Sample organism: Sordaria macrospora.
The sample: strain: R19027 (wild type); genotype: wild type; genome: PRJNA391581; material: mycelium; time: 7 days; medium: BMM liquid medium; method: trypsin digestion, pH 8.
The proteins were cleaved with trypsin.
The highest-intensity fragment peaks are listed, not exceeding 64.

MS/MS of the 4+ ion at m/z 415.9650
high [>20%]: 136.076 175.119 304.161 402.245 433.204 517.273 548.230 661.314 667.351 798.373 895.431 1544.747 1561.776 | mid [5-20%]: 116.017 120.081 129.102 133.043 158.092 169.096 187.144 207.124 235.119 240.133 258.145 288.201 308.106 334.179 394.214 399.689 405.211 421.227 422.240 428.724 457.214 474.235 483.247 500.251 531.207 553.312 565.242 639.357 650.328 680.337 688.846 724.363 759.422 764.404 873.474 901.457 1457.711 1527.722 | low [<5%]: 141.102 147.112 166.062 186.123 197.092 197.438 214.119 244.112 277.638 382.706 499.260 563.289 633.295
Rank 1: VNADRPLPHLDEER (confidence 99%)
Modifications: none; Elemental formula: C70H113N23O24; Error: -1.2 ppm; Explained intensity: 51%; Cleavages seen: 11 of 13; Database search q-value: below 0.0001; Protein: NADP-dependent oxidoreductase domain-containing protein (SMACR_01143, A0A8S8ZTS8); Protein's organism: Sordaria macrospora; Precursor neutral mass: 1659.831 Da; Residues whose order the peaks leave open: R5-L7
Peak identities: 158.09: y1-NH3+, 175.12: y1+, 186.12: a2+, 197.09: b2-NH3+, 207.12: PH-CO internal, 214.12: b2+, 235.12: PH internal, 304.16: y2+, 334.18: b9+++, 399.69: y6++, 421.23: y10+++, 433.20: y3+, 457.21: NADR internal, 483.25: y12+++, 531.21: y4-NH3+, 548.23: y4+, 661.31: y5+, 680.34: y11-NH3++, 688.85: y11++, 724.36: y12++, 798.37: y6+, 895.43: y7+, 1544.75: y13-NH3+, 1561.78: y13+
Probably mixed in: KEFC[+57.0215]YDNLR (3+, m/z 415.53): 258.15: b2+, 288.20: y2+, 402.25: y3+, 405.21: b3+, 517.27: y4+, 565.24: b4+